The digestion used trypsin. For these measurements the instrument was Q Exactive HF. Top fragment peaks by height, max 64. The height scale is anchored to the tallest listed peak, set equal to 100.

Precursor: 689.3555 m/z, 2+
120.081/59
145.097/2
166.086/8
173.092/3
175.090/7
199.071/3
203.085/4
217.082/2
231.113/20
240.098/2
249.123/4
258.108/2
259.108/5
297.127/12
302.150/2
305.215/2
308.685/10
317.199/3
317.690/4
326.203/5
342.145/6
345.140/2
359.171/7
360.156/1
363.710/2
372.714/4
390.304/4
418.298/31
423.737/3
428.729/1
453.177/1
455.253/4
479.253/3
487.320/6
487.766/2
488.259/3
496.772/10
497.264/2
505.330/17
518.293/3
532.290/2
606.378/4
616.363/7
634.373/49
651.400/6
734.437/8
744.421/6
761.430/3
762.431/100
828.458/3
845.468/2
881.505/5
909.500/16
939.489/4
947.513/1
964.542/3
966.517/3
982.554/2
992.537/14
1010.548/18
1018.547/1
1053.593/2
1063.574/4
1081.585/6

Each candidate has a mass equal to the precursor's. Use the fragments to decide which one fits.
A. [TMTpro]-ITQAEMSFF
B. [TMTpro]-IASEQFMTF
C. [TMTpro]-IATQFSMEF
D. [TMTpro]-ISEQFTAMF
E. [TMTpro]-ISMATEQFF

Choice D ([TMTpro]-ISEQFTAMF).

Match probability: 99%
Ions assigned: 166.086 is y1 +F; 297.127 is y2 +M; 418.298 is b1 +[TMTpro]-I; 505.330 is b2 +S; 634.373 is b3 +E; 762.431 is b4 +Q; 909.500 is b5 +F; 1010.548 is b6 +T; 1081.585 is b7 +A; 487.320 is b2-H2O; 616.363 is b3-H2O; 744.421 is b4-H2O; 992.537 is b6-H2O; 1063.574 is b7-H2O; 390.304 is a1; 606.378 is a3; 734.437 is a4; 881.505 is a5; 982.554 is a6; 1053.593 is a7; 145.097 is int. TA-CO; 173.092 is int. TA; 175.090 is int. AM-CO; 199.071 is int. SE-H2O; 203.085 is int. AM; 217.082 is int. SE; 231.113 is int. FT-H2O; 240.098 is int. EQ-H2O; 249.123 is int. FT; 258.108 is int. EQ; 345.140 is int. SEQ; 120.081 is F immonium; 305.215 is tag ion